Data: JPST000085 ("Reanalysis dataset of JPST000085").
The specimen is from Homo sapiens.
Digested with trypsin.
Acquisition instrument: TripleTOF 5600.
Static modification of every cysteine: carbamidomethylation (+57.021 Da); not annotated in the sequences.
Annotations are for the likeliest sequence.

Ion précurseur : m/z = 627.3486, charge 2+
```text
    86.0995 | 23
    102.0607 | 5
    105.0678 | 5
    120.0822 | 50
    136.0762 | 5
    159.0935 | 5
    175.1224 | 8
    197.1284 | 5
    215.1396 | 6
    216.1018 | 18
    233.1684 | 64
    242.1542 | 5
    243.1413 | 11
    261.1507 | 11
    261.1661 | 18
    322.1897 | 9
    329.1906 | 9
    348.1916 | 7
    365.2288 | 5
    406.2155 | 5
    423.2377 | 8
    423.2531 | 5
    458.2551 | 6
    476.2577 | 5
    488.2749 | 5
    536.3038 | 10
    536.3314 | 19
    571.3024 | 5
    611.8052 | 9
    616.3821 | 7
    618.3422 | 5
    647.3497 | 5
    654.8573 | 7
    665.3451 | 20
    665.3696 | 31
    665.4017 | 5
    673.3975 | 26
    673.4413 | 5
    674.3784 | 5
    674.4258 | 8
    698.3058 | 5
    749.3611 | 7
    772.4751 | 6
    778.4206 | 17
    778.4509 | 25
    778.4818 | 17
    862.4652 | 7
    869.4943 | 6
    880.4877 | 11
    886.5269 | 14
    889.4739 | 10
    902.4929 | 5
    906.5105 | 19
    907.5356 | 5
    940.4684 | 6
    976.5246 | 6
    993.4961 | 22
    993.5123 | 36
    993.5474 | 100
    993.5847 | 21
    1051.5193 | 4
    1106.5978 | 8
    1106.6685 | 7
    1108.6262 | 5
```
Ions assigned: {"175.1224": "y1", "322.1897": "y2", "423.2377": "y3", "536.3314": "y4", "665.3696": "y5", "778.4509": "y6", "906.5105": "y7", "993.5474": "y8", "261.1661": "b2", "348.1916": "b3", "476.2577": "b4", "406.2155": "y3-NH3", "647.3497": "y5-H2O", "889.4739": "y7-NH3", "976.5246": "y8-NH3", "488.2749": "y8-H2O++", "233.1684": "a2", "618.3422": "precursor-H2O++", "197.1284": "internal-IT-H2O", "215.1396": "internal-IT", "86.0995": "Imm-L/I", "120.0822": "Imm-F"}
Interpretation: FLSQLEITFR
Probability correct: 99%
PTMs: none; Molecular formula: C59H92N14O16; Precursor error: +0.9 ppm; Matched intensity: 52%; Bonds covered: 8 of 9; From protein: ATP-binding cassette sub-family E member 1 (ABCE1, P61221); Measured neutral mass: 1252.683 Da